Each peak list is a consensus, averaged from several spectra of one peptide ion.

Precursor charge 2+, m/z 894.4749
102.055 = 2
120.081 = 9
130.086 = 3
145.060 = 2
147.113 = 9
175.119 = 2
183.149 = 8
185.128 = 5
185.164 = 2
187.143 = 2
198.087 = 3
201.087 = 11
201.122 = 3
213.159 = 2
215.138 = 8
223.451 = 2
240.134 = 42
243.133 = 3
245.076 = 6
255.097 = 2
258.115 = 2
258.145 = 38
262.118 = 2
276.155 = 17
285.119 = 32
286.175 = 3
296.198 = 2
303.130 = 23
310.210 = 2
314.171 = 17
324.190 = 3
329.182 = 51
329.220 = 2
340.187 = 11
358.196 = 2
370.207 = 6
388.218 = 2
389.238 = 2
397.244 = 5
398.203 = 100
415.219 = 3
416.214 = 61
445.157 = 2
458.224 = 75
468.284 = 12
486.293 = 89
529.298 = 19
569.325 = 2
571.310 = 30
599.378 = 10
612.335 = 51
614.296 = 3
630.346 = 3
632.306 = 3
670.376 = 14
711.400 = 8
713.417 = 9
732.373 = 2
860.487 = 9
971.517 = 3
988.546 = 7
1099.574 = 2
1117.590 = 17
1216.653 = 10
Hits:
1. TIAE(co2)LVEQFNLPIEK	0.99
Chemical formula: C81H130N18O27
Calculated mass: 1786.9353 Da
Share of listed intensity explained: 31%
Backbone bonds with an ion: 12 of 14
Taxon: Escherichia coli
Residues whose order the peaks leave open: T1-I2, E4-L5
Fragment annotation:
102.055 = 2 (imm(E))
120.081 = 9 (imm(F))
130.086 = 3 (y1-NH3+)
145.060 = 2 (none)
147.113 = 9 (y1+)
175.119 = 2 (none)
183.149 = 8 (none)
185.128 = 5 (none)
185.164 = 2 (none)
187.143 = 2 (a2+)
198.087 = 3 (none)
201.087 = 11 (none)
201.122 = 3 (none)
213.159 = 2 (none)
215.138 = 8 (b2+)
223.451 = 2 (none)
240.134 = 42 (none)
243.133 = 3 (none)
245.076 = 6 (none)
255.097 = 2 (none)
258.115 = 2 (none)
258.145 = 38 (y2-H2O+)
262.118 = 2 (none)
276.155 = 17 (y2+)
285.119 = 32 (none)
286.175 = 3 (b3+)
296.198 = 2 (none)
303.130 = 23 (none)
310.210 = 2 (none)
314.171 = 17 (none)
324.190 = 3 (none)
329.182 = 51 (none)
329.220 = 2 (none)
340.187 = 11 (int(PIE))
358.196 = 2 (none)
370.207 = 6 (none)
388.218 = 2 (none)
389.238 = 2 (y3+)
397.244 = 5 (none)
398.203 = 100 (none)
415.219 = 3 (none)
416.214 = 61 (none)
445.157 = 2 (none)
458.224 = 75 (none)
468.284 = 12 (y4-H2O+)
486.293 = 89 (y4+)
529.298 = 19 (none)
569.325 = 2 (none)
571.310 = 30 (none)
599.378 = 10 (y5+)
612.335 = 51 (none)
614.296 = 3 (none)
630.346 = 3 (none)
632.306 = 3 (none)
670.376 = 14 (none)
711.400 = 8 (none)
713.417 = 9 (y6+)
732.373 = 2 (none)
860.487 = 9 (y7+)
971.517 = 3 (y8-NH3+)
988.546 = 7 (y8+)
1099.574 = 2 (y9-H2O+)
1117.590 = 17 (y9+)
1216.653 = 10 (y10+)

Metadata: The analysed material came from Escherichia coli. MS/MS fragmentation: HCD.